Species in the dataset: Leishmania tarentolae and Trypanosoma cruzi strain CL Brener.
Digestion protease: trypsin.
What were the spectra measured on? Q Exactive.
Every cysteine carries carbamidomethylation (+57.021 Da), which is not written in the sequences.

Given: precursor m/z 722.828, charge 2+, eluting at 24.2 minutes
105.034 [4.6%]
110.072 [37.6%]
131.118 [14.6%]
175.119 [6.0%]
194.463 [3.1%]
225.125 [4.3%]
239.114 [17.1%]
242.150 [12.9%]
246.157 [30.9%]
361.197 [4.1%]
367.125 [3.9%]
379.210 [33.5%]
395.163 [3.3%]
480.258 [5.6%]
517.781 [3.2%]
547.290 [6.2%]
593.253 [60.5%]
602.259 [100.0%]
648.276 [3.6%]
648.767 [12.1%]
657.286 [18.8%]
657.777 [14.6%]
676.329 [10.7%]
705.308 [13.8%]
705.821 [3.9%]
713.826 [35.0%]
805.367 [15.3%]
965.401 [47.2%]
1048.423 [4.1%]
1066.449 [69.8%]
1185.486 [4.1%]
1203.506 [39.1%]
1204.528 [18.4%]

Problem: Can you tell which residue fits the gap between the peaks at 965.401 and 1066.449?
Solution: Measured gap 101.048 versus residue mass 101.048: a match to threonine (T).

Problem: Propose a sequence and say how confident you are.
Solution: LQHTCEETAEAR
Conf.: 99%

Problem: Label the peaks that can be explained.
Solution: 602.259 -> y10++, 1066.449 -> y9+, 593.253 -> y10-H2O++, 965.401 -> y8+, 1203.506 -> y10+, 110.072 -> H immonium, 713.826 -> precursor-H2O++, 379.210 -> b3+, 246.157 -> y2+, 657.286 -> y11-H2O++, 239.114 -> int. HT, 805.367 -> y7+, 657.777 -> y11-NH3++, 242.150 -> b2+, 676.329 -> y6+, 547.290 -> y5+, 175.119 -> y1+, 480.258 -> b4+, 225.125 -> b2-NH3+, 361.197 -> b3-H2O+

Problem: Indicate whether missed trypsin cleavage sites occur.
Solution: No missed sites.